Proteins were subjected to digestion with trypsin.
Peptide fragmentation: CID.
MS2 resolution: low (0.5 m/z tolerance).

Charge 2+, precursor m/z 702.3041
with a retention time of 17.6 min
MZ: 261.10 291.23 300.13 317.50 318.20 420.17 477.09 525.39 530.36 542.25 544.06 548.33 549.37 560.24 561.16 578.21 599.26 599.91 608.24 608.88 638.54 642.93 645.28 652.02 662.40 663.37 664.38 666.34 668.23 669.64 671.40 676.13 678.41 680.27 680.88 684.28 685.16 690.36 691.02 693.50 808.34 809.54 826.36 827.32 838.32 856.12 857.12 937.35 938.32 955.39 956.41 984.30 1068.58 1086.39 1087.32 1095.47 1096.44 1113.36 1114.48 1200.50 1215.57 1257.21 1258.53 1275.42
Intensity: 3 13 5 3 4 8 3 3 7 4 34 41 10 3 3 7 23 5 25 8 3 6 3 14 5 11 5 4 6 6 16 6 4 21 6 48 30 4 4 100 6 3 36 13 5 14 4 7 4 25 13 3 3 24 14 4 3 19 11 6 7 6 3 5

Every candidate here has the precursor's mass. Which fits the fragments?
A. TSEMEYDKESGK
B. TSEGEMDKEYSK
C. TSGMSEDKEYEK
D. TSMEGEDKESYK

A = TSEMEYDKESGK. b and y ions matched in the spectrum: 18 for A, 7 for B, 4 for C and 6 for D.

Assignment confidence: almost certain
Assigned peaks: y3 (291.23), b3-H2O (300.13), b3 (318.20), y4 (420.17), y9^2 (544.06), y5 (548.33), y5 M+1 (549.37), b5-H2O (560.24), b5 (578.21), y10-H2O^2 (599.26), y10^2 (608.24), y6-H2O (645.28), y11^2 (652.02), y6 (663.37), y6 M+1 (664.38), p-H2O^2 (693.50), y7-H2O (808.34), y7-H2O M+1 (809.54), y7 (826.36), y7 M+1 (827.32), b7-H2O (838.32), b7 (856.12), b7 M+1 (857.12), y8-H2O (937.35), y8 (955.39), y8 M+1 (956.41), b8 (984.30), y9 (1086.39), y9 M+1 (1087.32), b9-H2O (1095.47), b9 (1113.36), b9 M+1 (1114.48), b10 (1200.50), y10 (1215.57)